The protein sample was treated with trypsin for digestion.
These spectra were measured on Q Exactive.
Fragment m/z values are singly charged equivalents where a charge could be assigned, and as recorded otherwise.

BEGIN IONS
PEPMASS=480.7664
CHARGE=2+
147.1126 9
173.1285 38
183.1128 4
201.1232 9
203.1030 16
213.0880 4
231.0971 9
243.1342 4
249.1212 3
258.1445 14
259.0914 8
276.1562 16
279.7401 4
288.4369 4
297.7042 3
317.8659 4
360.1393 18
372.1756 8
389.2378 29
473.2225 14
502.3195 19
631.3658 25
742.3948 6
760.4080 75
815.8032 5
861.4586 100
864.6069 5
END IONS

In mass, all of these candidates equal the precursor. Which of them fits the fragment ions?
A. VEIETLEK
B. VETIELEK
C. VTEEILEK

The answer is VTEEILEK, option C.

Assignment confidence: 0.99
Explained peaks: y7 = 861.46; y6 = 760.41; a2 = 173.13; y3 = 389.24; y5 = 631.37; y4 = 502.32; int TEE = 360.14; y2 = 276.16; int TE-CO = 203.10; y2-H2O = 258.14; int TEEI = 473.22; int TE = 231.10; b2 = 201.12; y1 = 147.11; int EE = 259.09; int EEI = 372.18; y6-H2O = 742.39; int EI = 243.13; b2-H2O = 183.11; int TE-H2O = 213.09